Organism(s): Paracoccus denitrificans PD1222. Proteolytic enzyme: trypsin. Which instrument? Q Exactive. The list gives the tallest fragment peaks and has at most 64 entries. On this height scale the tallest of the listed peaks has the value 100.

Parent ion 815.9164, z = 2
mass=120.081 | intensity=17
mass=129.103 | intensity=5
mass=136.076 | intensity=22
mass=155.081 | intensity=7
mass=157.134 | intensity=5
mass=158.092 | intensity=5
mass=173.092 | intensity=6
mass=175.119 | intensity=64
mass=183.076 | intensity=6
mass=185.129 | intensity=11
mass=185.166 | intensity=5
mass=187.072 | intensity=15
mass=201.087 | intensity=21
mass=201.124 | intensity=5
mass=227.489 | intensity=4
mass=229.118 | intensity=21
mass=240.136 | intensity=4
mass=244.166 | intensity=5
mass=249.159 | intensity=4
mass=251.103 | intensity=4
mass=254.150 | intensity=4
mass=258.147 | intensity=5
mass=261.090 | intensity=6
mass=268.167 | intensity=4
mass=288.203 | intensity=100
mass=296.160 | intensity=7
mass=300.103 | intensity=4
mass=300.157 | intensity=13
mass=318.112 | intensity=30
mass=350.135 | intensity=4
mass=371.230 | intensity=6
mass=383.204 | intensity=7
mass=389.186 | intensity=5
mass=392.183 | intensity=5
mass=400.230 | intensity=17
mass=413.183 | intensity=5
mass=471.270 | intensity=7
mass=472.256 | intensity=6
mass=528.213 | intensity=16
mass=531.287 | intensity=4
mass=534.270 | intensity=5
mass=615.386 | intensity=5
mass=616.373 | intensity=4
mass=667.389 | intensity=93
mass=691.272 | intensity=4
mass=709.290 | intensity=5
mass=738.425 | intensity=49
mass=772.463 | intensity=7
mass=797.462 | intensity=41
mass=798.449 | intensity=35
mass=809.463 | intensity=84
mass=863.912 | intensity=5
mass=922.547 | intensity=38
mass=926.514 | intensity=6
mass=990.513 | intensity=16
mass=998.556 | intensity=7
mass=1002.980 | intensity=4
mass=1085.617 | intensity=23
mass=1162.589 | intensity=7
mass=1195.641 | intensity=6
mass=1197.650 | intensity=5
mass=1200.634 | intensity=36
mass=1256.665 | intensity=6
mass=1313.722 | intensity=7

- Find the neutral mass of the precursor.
  It is 1629.818 Da, since (m/z − 1.00728) × 2 gives that value.

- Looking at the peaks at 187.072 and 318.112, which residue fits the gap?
  A gap of 131.040 fits methionine (M), residue mass 131.040.

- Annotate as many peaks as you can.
  * 175.119 = y1
* 400.230 = y3
* 471.270 = y4
* 667.389 = y6
* 738.425 = y7
* 809.463 = y8
* 922.547 = y9
* 1085.617 = y10
* 1200.634 = y11
* 1313.722 = y12
* 187.072 = b2
* 318.112 = b3
* 709.290 = b6
* 158.092 = y1-NH3
* 383.204 = y3-NH3
* 300.103 = b3-H2O
* 413.183 = b4-H2O
* 528.213 = b5-H2O
* 691.272 = b6-H2O
* 157.134 = internal LA-CO
* 185.129 = internal LA
* 201.124 = internal LD-CO
* 229.118 = internal LD
* 240.136 = internal AAP
* 268.167 = internal APV
* 392.183 = internal LDY
* 136.076 = Imm-Y

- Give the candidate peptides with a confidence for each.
  EGMLDYLAAPVAPQR
Estimated confidence: confident

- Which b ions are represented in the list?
  b2, b3 and b6.

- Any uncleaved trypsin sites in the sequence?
  There are none.

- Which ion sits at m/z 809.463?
  m/z 809.463 is due to y8, that is, the last 8 residues (AAPVAPQR), charge 1+.